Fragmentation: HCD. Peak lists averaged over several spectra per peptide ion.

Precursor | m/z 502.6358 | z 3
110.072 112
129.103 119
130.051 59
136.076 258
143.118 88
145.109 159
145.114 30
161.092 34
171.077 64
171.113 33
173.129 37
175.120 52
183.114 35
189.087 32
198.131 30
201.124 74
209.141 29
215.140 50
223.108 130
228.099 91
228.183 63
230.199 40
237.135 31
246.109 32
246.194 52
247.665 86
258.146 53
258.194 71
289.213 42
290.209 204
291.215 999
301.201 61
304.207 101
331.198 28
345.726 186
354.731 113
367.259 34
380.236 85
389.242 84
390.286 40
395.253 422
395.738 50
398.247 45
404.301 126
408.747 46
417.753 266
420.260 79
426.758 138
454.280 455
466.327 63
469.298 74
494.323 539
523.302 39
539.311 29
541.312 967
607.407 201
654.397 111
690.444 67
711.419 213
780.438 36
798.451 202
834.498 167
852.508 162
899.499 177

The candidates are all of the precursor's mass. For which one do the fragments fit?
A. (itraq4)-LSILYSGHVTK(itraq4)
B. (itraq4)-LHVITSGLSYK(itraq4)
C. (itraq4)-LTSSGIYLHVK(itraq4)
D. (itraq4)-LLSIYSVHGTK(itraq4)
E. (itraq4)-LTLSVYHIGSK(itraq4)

B, that is, (itraq4)-LHVITSGLSYK(itraq4). Number of matched b and y ions: 2 for A, 18 for B, 3 for C, 2 for D and 2 for E.

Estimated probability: 0.99
Peak assignments: imm. H 110.072 | imm. Y 136.076 | int GL-CO 143.118 | cleaved tag 145.109 | int TS-CO 161.092 | int TS-H2O 171.077 | int GL 171.113 | int LS-CO 173.129 | int LS-H2O 183.114 | int TS 189.087 | b2++ 198.131 | int LS 201.124 | int HV-CO 209.141 | int IT 215.140 | int TSG-H2O 228.099 | a1+ 230.199 | int HV 237.135 | int TSG 246.109 | b3++ 247.665 | int SGL 258.146 | b1+ 258.194 | y1+ 291.215 | b4++ 304.207 | b5-H2O++ 345.726 | b5++ 354.731 | a2+ 367.259 | b6-H2O++ 389.242 | b2+ 395.253 | b6++ 398.247 | b7-H2O++ 417.753 | b7++ 426.758 | y2+ 454.280 | a3+ 466.327 | b3+ 494.323 | y3-H2O+ 523.302 | y3+ 541.312 | b4+ 607.407 | y4+ 654.397 | b5-H2O+ 690.444 | y5+ 711.419 | y6-H2O+ 780.438 | y6+ 798.451 | b7-H2O+ 834.498 | b7+ 852.508 | y7+ 899.499